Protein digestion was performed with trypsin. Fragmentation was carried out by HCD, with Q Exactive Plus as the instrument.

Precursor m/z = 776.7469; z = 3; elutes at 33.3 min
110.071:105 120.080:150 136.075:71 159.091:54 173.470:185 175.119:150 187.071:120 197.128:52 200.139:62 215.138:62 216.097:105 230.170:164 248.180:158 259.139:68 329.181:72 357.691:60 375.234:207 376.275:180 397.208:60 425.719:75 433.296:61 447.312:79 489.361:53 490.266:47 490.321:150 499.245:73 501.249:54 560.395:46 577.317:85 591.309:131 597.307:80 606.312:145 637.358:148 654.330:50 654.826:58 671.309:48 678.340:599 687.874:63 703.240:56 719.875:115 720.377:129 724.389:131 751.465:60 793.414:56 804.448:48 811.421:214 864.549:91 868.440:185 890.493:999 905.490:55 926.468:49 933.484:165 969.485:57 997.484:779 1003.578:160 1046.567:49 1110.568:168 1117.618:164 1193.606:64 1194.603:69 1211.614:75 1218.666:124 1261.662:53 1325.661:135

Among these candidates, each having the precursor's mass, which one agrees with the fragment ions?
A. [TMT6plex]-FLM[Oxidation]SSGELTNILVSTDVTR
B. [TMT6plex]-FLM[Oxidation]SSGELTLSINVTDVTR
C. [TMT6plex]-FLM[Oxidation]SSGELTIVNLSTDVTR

Option A. Series b and y, matched ions: 18 for A, 14 for B and 15 for C.

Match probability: 0.99
Peaks accounted for: 120.080 [Imm-F] | 175.119 [y1] | 187.071 [int. GE] | 197.128 [int. LT-H2O] | 215.138 [int. LT] | 216.097 [int. TN] | 230.170 [cleaved tag] | 259.139 [y2-NH3] | 329.181 [int. LTN] | 375.234 [y3] | 490.266 [y4] | 490.321 [b2] | 591.309 [y5] | 637.358 [b3] | 678.340 [y6] | 724.389 [b4] | 793.414 [b5-H2O] | 804.448 [b6-CH4SO] | 811.421 [b5] | 868.440 [b6] | 890.493 [y8] | 933.484 [b7-CH4SO] | 969.485 [a7] | 997.484 [b7] | 1003.578 [y9] | 1046.567 [b8-CH4SO] | 1110.568 [b8] | 1117.618 [y10] | 1193.606 [b9-H2O] | 1194.603 [b9-H2O isotope] | 1211.614 [b9] | 1218.666 [y11] | 1261.662 [b10-CH4SO] | 1325.661 [b10]